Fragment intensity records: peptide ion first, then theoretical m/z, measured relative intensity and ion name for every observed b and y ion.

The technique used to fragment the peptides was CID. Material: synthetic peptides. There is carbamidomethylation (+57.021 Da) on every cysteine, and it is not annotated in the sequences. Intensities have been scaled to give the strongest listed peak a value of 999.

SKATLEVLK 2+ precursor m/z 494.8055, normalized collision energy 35
147.11	52	y1
216.13	250	b2
260.20	31	y2
287.17	73	b3
359.27	73	y3
388.22	73	b4
421.75	21	b8²⁺
451.29	125	y8²⁺
488.31	114	y4
601.39	94	y5
630.35	42	b6
702.44	302	y6
729.41	62	b7
773.48	999	y7
842.50	94	b8

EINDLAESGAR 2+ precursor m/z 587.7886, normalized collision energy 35
175.12	84	y1
243.13	74	b2
246.16	515	y2
260.13	11	y5²⁺
295.65	32	y6²⁺
303.18	189	y3
352.19	11	y7²⁺
357.18	53	b3
390.21	904	y4
409.70	21	y8²⁺
466.73	116	y9²⁺
472.20	179	b4
519.25	999	y5
523.27	53	y10²⁺
656.33	74	b6
703.37	494	y7
785.37	63	b7
818.40	126	y8
872.40	53	b8
929.42	11	b9
932.44	358	y9
1000.46	32	b10

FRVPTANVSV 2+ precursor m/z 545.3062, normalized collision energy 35
205.12	190	y2
304.19	40	y3
393.72	30	b7²⁺
403.25	90	b3
418.23	20	y4
443.25	350	b8²⁺
471.77	20	y9²⁺
486.77	999	b9²⁺
489.27	20	y5
500.30	10	b4
601.35	20	b5
672.38	40	b6
687.37	90	y7
786.44	110	y8
885.49	480	b8
972.53	50	b9

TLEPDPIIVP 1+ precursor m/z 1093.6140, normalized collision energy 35
538.36	30	y5
750.44	60	y7
766.40	90	b7
879.48	300	y8
978.55	999	b9

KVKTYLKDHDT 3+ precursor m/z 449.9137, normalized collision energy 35
228.17	38	b2
235.09	154	y2
356.27	38	b3
364.68	77	y6²⁺
367.23	38	b6²⁺
372.15	422	y3
431.28	77	b7²⁺
487.18	115	y4
488.79	77	b8²⁺
496.74	115	y8²⁺
557.32	615	b9²⁺
560.79	269	y9²⁺
610.32	576	y10²⁺
615.27	999	y5
728.36	38	y6
733.46	77	b6